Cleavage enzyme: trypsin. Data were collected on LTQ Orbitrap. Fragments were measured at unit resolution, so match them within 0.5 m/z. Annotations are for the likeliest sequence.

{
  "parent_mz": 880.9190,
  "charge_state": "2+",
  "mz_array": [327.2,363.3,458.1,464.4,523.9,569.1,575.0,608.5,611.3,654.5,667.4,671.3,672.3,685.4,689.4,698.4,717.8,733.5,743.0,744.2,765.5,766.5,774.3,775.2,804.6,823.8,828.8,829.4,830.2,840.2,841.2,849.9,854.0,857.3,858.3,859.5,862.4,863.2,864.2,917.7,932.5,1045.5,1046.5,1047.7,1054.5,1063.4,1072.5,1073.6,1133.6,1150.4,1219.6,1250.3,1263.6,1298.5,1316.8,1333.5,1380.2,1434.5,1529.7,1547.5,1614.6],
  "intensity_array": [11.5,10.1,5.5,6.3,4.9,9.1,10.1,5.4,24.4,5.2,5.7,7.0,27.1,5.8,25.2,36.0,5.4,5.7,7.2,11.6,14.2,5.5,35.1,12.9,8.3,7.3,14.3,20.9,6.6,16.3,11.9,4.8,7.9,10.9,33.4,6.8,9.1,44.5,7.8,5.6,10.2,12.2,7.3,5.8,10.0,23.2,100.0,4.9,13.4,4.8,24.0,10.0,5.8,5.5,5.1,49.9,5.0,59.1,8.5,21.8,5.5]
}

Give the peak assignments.
1072.5 [y9] | 1434.5 [y12] | 1333.5 [y11] | 698.4 [y6] | 774.3 [y13(2+)] | 672.3 [b6-NH3] | 689.4 [b6] | 611.3 [y5] | 1219.6 [y10] | 1063.4 [b9] | 1547.5 [y13] | 829.4 [y7] | 765.5 [y13-H2O(2+)] | 1133.6 [b10-NH3] | 1045.5 [b9-H2O] | 327.2 [b3] | 857.3 [b7-H2O] | 932.5 [b8] | 363.3 [y3] | 1054.5 [y9-H2O] | 1529.7 [y13-H2O] | 823.8 [y14(2+)] | 671.3 [b6-H2O] | 464.4 [y4] | 667.4 [y11(2+)] | 1614.6 [b14] | 717.8 [y12(2+)] | 1073.6 [y9 iso1] | 1150.4 [b10]

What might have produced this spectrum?
NVLTNFWGMSFTTDK [confident, 99%]